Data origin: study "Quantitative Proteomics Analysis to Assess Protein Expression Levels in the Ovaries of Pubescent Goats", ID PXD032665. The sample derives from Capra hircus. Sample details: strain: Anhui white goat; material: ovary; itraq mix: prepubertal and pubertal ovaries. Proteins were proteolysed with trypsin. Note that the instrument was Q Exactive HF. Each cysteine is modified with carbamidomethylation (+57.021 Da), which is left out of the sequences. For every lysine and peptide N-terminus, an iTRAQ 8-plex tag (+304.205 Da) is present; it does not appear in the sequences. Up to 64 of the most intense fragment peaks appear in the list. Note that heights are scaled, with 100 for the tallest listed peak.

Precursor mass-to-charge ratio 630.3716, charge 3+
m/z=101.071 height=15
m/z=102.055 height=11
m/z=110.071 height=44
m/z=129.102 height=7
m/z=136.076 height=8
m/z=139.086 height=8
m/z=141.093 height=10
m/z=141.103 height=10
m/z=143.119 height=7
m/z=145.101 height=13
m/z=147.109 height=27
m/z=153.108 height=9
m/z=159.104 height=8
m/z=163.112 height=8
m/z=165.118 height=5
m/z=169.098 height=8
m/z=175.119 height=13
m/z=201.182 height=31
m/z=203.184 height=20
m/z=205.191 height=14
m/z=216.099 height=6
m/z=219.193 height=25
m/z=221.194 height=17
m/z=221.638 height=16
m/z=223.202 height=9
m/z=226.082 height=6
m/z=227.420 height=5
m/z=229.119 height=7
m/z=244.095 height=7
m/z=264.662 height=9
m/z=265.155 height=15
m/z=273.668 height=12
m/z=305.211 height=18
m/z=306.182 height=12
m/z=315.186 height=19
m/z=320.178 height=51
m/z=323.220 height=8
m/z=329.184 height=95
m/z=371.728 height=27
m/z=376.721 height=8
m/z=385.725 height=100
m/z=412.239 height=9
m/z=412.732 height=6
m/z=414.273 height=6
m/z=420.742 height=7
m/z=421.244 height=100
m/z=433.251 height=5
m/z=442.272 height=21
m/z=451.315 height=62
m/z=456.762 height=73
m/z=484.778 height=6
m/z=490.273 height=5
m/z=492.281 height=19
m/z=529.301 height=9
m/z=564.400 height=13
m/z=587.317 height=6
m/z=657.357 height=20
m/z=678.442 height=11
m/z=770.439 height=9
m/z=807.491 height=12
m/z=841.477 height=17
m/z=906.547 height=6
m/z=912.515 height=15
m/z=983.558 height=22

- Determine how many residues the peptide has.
  The peptide is 12 residues long.

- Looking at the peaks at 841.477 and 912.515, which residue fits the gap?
  With a residue mass of 71.037, alanine (A) matches the gap of 71.038.

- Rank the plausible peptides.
  1) HSQLAAAVENLK, 0.99

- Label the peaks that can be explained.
  451.315 -> y1, 564.400 -> y2, 678.442 -> y3, 807.491 -> y4, 906.547 -> y5, 442.272 -> b1, 221.638 -> b1^2, 529.301 -> b2, 265.155 -> b2^2, 657.357 -> b3, 329.184 -> b3^2, 770.439 -> b4, 385.725 -> b4^2, 841.477 -> b5, 421.244 -> b5^2, 912.515 -> b6, 456.762 -> b6^2, 983.558 -> b7, 492.281 -> b7^2, 320.178 -> b3-H2O^2, 376.721 -> b4-H2O^2, 412.239 -> b5-H2O^2, 412.732 -> b5-NH3^2, 414.273 -> a1, 229.119 -> internal VE, 101.071 -> Imm-Q, 102.055 -> Imm-E, 110.071 -> Imm-H, 305.211 -> tag ion

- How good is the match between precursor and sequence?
  The calculated m/z comes out at 630.3737, for an error of -3.3 ppm.

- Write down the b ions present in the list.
  b1, b2, b3, b4, b5, b6 and b7.